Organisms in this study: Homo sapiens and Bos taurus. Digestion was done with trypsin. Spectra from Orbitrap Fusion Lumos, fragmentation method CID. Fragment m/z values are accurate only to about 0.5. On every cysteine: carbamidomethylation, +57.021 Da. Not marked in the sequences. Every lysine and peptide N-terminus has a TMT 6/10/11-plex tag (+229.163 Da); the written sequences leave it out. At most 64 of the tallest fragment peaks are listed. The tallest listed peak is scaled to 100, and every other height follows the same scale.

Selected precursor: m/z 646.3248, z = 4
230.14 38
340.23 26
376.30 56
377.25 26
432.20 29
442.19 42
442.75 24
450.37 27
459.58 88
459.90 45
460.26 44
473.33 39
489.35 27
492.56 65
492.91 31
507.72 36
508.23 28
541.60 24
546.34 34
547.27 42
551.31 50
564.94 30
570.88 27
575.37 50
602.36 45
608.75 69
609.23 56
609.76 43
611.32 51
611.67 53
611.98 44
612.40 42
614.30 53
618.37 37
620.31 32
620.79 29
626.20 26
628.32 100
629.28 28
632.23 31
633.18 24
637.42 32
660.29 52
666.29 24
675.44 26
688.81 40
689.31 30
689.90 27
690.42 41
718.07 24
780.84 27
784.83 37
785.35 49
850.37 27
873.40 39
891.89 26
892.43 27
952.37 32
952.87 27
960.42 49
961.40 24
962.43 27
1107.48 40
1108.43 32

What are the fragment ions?
432.20 y4+
547.27 y5+ +D
660.29 y6+ +L
873.40 y9+ +GGV
960.42 y10+ +S
1107.48 y11+ +F
785.35 y16++
850.37 y17++ +M
952.37 y19++ +GF
551.31 b3+ +SPH
340.23 b4++ +Q
442.19 b6++ +GF
507.72 b7++ +M
620.31 b10++ +PGA
688.81 b11++ +H
541.60 b13+++ +VF
570.88 b14+++ +S
962.43 b17++ +GGV
961.40 y10+ 13C
1108.43 y11+ 13C

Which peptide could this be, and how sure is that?
SPHQGFMPGAHVFSGGVLDAADR
Confidence: 0.99
Lower-ranked matches: n/a

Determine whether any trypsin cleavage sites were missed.
It has none.

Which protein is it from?
Acyl-coenzyme A diphosphatase NUDT19 (NUDT19, A8MXV4, Homo sapiens), residues 50 to 72.

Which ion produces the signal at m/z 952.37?
The ion y19++ gives the peak at m/z 952.37; it corresponds to the last 19 residues (GFMPGAHVFSGGVLDAADR), charge 2+.

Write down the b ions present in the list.
b3, b4, b6, b7, b10, b11, b13, b14 and b17.